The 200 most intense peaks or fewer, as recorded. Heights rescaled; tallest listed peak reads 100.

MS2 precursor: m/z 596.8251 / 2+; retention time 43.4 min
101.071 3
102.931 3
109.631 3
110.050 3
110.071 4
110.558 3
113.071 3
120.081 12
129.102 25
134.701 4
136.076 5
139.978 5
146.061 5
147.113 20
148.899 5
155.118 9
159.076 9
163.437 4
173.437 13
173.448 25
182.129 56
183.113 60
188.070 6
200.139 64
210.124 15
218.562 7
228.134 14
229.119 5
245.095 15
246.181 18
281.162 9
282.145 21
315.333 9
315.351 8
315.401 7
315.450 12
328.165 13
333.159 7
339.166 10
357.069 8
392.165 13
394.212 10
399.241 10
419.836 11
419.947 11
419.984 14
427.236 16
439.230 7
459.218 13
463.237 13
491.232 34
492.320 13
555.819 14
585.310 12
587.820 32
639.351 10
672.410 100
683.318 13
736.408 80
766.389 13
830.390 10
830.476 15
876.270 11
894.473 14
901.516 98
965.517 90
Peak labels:
147.11  y1 +K
246.18  y2 +V
492.32  y4 +FV
639.35  y5 +M[Oxidation]
736.41  y6 +P
894.47  y8 +GT
965.52  y9 +A
228.13  b2 +QV
129.10  y1-H2O
672.41  y6-CH4SO
830.48  y8-CH4SO
901.52  y9-CH4SO
210.12  b2-H2O
281.16  b3-H2O
282.15  b3-NH3
339.17  b4-NH3
439.23  b5-H2O
683.32  b7-H2O
830.39  b8-H2O
101.07  a1
200.14  a2
587.82  prec-H2O++
392.17  int(PM[Oxidation]F)
491.23  int(PM[Oxidation]FV)
120.08  imm F
Likeliest peptide: QVAGTPM[Oxidation]FVVK
Estimated confidence: confident
Competing matches: none
Molecular formula: C54H89N13O15S | Calculated mass: 1191.6322 Da | Precursor mass error: +2.9 ppm | Intensity explained: 62% | Backbone bonds with an ion: 7 of 10 | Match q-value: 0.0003 | Source protein: Elongation factor 2 (EEF2, P13639) | Protein positions: 775-785

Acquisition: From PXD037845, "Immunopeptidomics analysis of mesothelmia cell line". The sample is from Homo sapiens. HLA class I immunopeptidome of a patient-derived epithelioid mesothelioma cell line, explored to find candidate tumor antigens (cancer testis antigens, endogenous retrovirus-derived and modified peptides) for vaccines. HLA-I peptides were immunoprecipitated from one cell line and fractionated into 10 pooled RP-HPLC fractions, each analysed by LC-MS/MS. Digestion protocol: none (no protease). Spectra were acquired on Orbitrap Fusion.